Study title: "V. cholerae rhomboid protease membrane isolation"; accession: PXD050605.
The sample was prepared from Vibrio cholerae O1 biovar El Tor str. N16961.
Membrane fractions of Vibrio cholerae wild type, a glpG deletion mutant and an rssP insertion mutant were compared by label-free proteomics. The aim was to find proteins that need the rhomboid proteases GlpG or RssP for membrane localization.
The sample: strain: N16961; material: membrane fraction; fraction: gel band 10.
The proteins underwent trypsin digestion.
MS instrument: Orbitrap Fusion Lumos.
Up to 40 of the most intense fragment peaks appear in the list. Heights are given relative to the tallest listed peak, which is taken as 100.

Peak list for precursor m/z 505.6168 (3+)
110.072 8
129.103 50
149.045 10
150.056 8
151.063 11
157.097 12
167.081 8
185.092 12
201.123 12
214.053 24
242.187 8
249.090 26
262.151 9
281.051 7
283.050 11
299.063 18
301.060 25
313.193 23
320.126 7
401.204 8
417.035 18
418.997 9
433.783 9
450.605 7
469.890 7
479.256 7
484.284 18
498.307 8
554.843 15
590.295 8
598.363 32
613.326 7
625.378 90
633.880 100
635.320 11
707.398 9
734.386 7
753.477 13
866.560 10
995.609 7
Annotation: 633.880 -> y11 2+; 625.378 -> y5; 598.363 -> y10 2+; 249.090 -> b2; 313.193 -> y5 2+; 484.284 -> prec-CH4SO 3+; 554.843 -> y9 2+; 753.477 -> y6; 185.092 -> b2-CH4SO; 201.123 -> internal SL; 866.560 -> y7; 433.783 -> y7 2+; 707.398 -> y12 2+; 242.187 -> internal LK; 401.204 -> internal ASLE; 498.307 -> y8 2+; 320.126 -> b3; 995.609 -> y8
Assignment: TM[+15.9949]ASLELKPQKPR (99%)
Elemental formula: C65H115N19O20S | Calculated monoisotopic mass: 1513.8286 Da | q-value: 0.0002 | Organism: Vibrio cholerae | Observed mass: 1513.829 Da | Order not shown by the fragments: P9-R13